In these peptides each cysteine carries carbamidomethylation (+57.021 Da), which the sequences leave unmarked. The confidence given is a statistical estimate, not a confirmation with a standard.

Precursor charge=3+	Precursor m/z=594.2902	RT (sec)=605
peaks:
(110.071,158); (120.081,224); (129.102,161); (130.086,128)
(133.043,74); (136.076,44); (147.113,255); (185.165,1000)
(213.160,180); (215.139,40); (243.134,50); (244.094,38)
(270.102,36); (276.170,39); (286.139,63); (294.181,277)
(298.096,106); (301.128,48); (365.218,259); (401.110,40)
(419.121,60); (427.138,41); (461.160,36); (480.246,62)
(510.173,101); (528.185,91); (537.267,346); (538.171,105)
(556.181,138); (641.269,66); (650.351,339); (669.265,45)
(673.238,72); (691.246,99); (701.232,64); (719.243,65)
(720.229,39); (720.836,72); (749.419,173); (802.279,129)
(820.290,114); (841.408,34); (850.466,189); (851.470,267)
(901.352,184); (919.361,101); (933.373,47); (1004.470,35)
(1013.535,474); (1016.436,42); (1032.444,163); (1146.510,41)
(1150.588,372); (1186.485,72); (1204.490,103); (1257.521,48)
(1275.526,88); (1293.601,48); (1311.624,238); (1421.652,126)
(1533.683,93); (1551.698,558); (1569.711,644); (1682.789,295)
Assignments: 147.11 is y1, 294.18 is y2, 365.22 is y3, 480.25 is y4, 537.27 is y5, 650.35 is y6, 749.42 is y7, 850.47 is y8, 1013.54 is y9, 1150.59 is y10, 213.16 is b2, 1032.44 is b8, 129.10 is y1-H2O, 130.09 is y1-NH3, 276.17 is y2-H2O, 1293.60 is y11-NH3, 1421.65 is y12-H2O, 185.17 is a2, 215.14 is int. IE-CO, 243.13 is int. IE, 244.09 is int. GDA, 270.10 is int. CH-CO, 286.14 is int. LGD, 298.10 is int. CH, 301.13 is int. HY, 401.11 is int. EEC-H2O, 419.12 is int. EEC, 427.14 is int. ECH, 461.16 is int. CHY, 556.18 is int. EECH, 110.07 is H immonium, 120.08 is F immonium, 133.04 is C(cam) immonium, 136.08 is Y immonium
Interpretation: VIEECHYTVLGDAFK 99%
Modifications: only the fixed ones | Error: -0.8 ppm | Share of listed intensity explained: 59% | Cleavages seen: 11 of 14 | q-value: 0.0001 | Observed mass: 1779.849 Da | Residues the ladder does not order: V1-I2, E3-C5

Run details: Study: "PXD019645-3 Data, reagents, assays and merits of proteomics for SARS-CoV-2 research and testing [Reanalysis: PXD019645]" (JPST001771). Experimental condition: material: cells. Enzyme: trypsin. The mass spectrometer used for acquisition was Orbitrap Fusion Lumos.